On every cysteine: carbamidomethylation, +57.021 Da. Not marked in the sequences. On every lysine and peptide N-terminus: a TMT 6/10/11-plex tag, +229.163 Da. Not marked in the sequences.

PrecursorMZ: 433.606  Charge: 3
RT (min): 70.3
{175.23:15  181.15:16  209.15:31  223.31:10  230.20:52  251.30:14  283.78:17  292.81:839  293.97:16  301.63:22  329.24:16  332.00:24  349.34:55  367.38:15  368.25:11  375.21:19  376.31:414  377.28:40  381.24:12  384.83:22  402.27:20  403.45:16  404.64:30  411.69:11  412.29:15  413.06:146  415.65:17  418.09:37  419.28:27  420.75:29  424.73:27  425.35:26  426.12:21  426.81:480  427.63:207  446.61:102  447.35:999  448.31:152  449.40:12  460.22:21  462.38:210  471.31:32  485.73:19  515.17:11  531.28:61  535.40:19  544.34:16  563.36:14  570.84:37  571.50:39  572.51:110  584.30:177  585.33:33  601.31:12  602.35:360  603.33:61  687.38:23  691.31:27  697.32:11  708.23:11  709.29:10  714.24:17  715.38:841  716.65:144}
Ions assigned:
- 292.81: b(4)-H2O++ or y(3)++
- 301.63: b(4)++
- 376.31: y(1)+
- 377.28: y(1)+ M+1
- 384.83: y(5)++
- 426.81: b(6)++
- 447.35: y(2)+
- 448.31: y(2)+ M+1
- 460.22: b(2)+
- 462.38: b(7)++
- 531.28: b(3)+
- 584.30: y(3)+ or b(4)-H2O+
- 602.35: b(4)+
- 603.33: b(4)+ M+1
- 715.38: b(5)+
Ranked matches:
1) VMAALHAK, 99%
PTMs: only the fixed ones
Chemical formula: C53[13C]8H105N13[15N]2O13S
Bonds covered: 6 of 7
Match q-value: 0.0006
Source protein: Aminoacyl-histidine dipeptidase (PAPYR_4967, A0ABQ8UIW2)
Neutral mass: 1297.796 Da
Order not fixed by the main ion series: V1-M2

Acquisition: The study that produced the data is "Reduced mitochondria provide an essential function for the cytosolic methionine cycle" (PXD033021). The sample analysed here came from Paratrimastix pyriformis. Sample conditions: material: cells; tmt channels: differential centrifugation subcellular fractions (LOPIT). The digesting enzyme was trypsin. The peptide ions were fragmented by CID; the mass spectrometer was Orbitrap Fusion. Fragment tolerance: 0.5 m/z.